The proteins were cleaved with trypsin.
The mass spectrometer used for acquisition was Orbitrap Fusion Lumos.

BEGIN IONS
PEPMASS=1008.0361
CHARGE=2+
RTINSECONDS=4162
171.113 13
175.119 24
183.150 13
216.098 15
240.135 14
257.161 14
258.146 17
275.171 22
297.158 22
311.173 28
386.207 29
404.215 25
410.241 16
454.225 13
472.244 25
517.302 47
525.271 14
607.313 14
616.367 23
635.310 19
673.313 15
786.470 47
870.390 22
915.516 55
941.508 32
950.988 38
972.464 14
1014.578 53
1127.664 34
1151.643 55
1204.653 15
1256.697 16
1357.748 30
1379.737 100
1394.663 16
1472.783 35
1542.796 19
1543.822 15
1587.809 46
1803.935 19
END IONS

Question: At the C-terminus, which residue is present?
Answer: Lysine, symbol K.

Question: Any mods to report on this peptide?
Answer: No, none.

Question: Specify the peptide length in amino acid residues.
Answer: The peptide has 19 residues.

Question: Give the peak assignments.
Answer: 275.17 = y2+ | 404.22 = y3+ | 517.30 = y4+ | 616.37 = y5+ | 786.47 = y7+ | 915.52 = y8+ | 1014.58 = y9+ | 1127.66 = y10+ | 1256.70 = y11+ | 1357.75 = y12+ | 1472.78 = y13+ | 1587.81 = y14+ | 171.11 = b2+ | 257.16 = y2-H2O+ | 258.15 = y2-NH3+ | 386.21 = y3-H2O+ | 311.17 = b4-H2O+ | 410.24 = b5-H2O+ | 525.27 = b6-H2O+ | 870.39 = b9-H2O+ | 216.10 = int(GGT)

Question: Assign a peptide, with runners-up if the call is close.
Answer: LGGTVDDTELVEGLVLEQK (0.99)

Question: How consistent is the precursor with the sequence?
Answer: Referenced to the computed m/z of 1008.0308, the error is +5.3 ppm.

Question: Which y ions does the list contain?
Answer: y2, y3, y4, y5, y7, y8, y9, y10, y11, y12, y13 and y14.